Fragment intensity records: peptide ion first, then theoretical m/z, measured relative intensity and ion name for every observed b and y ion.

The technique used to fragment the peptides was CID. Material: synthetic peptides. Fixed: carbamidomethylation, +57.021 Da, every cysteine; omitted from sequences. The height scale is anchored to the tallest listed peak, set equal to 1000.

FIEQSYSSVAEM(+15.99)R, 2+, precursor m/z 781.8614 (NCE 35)
<pre>
261.160   92 b2
322.154   146 y2
390.202   115 b3
398.187   39 y7^2
451.197   312 y3
479.719   34 y8^2
518.261   192 b4
522.234   986 y4
523.235   268 y9^2
587.264   190 y10^2
605.293   253 b5
621.302   488 y5
651.785   438 y11^2
708.327   1000 y12^2
708.334   1000 y6
768.356   274 b6
795.367   854 y7
855.388   281 b7
942.420   125 b8
958.430   719 y8
1041.489   375 b9
1045.462   914 y9
1112.526   156 b10
1173.521   386 y10
1241.568   83 b11
1302.563   267 y11
1388.604   124 b12
1415.647   21 y12
</pre>

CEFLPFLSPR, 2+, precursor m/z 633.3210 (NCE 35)
<pre>
272.172   64 y2
290.081   95 b2
310.182   10 y5^2
358.708   23 y6^2
359.204   161 y3
415.250   42 y7^2
437.149   491 b3
472.288   43 y4
550.233   398 b4
553.306   10 y9^2
619.356   70 y5
647.286   20 b5
716.409   1000 y6
794.354   27 b6
829.493   288 y7
907.438   146 b7
976.561   229 y8
994.470   57 b8
1091.523   29 b9
1105.604   2 y9
</pre>

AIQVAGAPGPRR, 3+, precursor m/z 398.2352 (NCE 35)
<pre>
166.114   1 y2^2
175.119   2 y1
185.128   142 b2
291.677   22 y5^2
313.187   137 b3
327.196   26 y6^2
331.220   188 y2
355.706   298 y7^2
391.225   298 y8^2
412.255   48 b4
428.273   2 y3
440.759   379 y9^2
483.293   112 b5
485.294   4 y4
504.789   1000 y10^2
509.793   5 b11^2
540.314   11 b6
611.351   8 b7
710.406   1 y7
</pre>

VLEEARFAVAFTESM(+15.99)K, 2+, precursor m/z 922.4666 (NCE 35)
<pre>
294.148   33 y2
342.202   6 b3
381.180   123 y3
471.245   30 b4
500.244   35 y9^2
508.282   14 b9^2
510.223   65 y4
542.282   125 b5
611.271   358 y5
617.335   20 b11^2
687.348   343 y12^2
698.383   112 b6
732.380   73 b13^2
751.869   253 y13^2
758.339   240 y6
775.896   172 b14^2
816.390   200 y14^2
829.376   540 y7
845.452   130 b7
849.414   264 b15^2
872.932   248 y15^2
916.489   49 b8
928.444   34 y8
999.482   61 y9
1015.557   1000 b9
1086.594   872 b10
1146.550   164 y10
1233.663   618 b11
1302.651   29 y11
1334.710   235 b12
1373.688   82 y12
1463.753   516 b13
1502.731   42 y13
1550.785   187 b14
1631.773   18 y14
1697.820   103 b15
</pre>

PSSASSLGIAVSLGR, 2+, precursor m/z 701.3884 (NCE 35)
<pre>
232.140   40 y2
272.124   30 b3
343.161   55 b4
345.224   54 y3
358.227   2 y7^2
430.193   59 b5
432.257   393 y4
443.279   5 y9^2
517.225   35 b6
531.325   216 y5
602.362   567 y6
609.346   26 y13^2
630.309   129 b7
652.862   37 y14^2
687.331   63 b8
715.446   168 y7
772.468   1000 y8
800.415   142 b9
871.452   109 b10
885.552   265 y9
970.520   168 b11
972.584   281 y10
1057.552   34 b12
1059.616   363 y11
1130.653   81 y12
1170.636   17 b13
1217.685   147 y13
1227.658   18 b14
1304.717   36 y14
</pre>

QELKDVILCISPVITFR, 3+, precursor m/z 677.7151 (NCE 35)
<pre>
212.121   4 y3^2
250.147   1 b4^2
258.108   16 b2
318.197   5 y5^2
322.187   37 y2
357.195   9 b6^2
366.724   184 y6^2
371.193   27 b3
410.240   208 y7^2
423.235   131 y3
466.782   50 y8^2
470.279   93 b8^2
499.287   19 b4
536.319   175 y4
546.797   182 y9^2
550.294   348 b9^2
603.339   268 y10^2
606.836   418 b10^2
614.314   62 b5
635.388   127 y5
650.352   368 b11^2
659.881   254 y11^2
709.415   105 y12^2
713.383   29 b6
732.440   1000 y6
748.413   55 b13^2
804.955   37 b14^2
819.472   957 y7
826.467   137 b7
830.976   40 y14^2
855.479   42 b15^2
887.518   99 y15^2
929.013   42 b16^2
932.556   298 y8
939.551   92 b8
952.040   35 y16^2
1092.587   128 y9
1099.582   37 b9
1205.671   24 y10
1212.666   35 b10
1299.698   30 b11
1495.819   1 b13
1660.945   1 y14
</pre>

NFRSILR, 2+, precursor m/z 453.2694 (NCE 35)
<pre>
175.119   674 y1
244.663   8 y4^2
253.130   19 b4^2
262.119   65 b2
288.203   162 y2
309.672   4 b5^2
322.714   91 y5^2
366.214   16 b6^2
396.248   136 y6^2
401.287   232 y3
418.220   151 b3
488.319   688 y4
505.252   57 b4
618.336   318 b5
644.420   17 y5
731.420   1000 b6
791.489   2 y6
</pre>

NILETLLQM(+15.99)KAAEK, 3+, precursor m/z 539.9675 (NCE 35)
<pre>
174.100   1 y3^2
228.134   65 b2
276.155   1 y2
341.218   18 b3
347.184   2 y6^2
347.193   2 y3
411.213   9 y7^2
418.230   2 y4
470.261   5 b4
524.297   5 y9^2
546.325   1 y5
571.309   2 b5
574.821   23 y10^2
600.836   1 b10^2
636.355   1 b11^2
639.342   101 y11^2
671.874   2 b12^2
684.393   4 b6
693.360   1 y6
695.884   1000 y12^2
736.395   2 b13^2
752.426   11 y13^2
797.477   1 b7
821.419   1 y7
925.535   1 b8
934.503   2 y8
1047.587   1 y9
1072.571   1 b9
1148.634   1 y10
</pre>

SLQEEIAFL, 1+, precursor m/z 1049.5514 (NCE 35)
<pre>
329.182   4 b3
458.225   8 b4
463.292   4 y4
587.267   41 b5
592.334   11 y5
700.351   141 b6
721.377   9 y6
771.388   382 b7
849.435   20 y7
918.457   1000 b8
962.519   1 y8
</pre>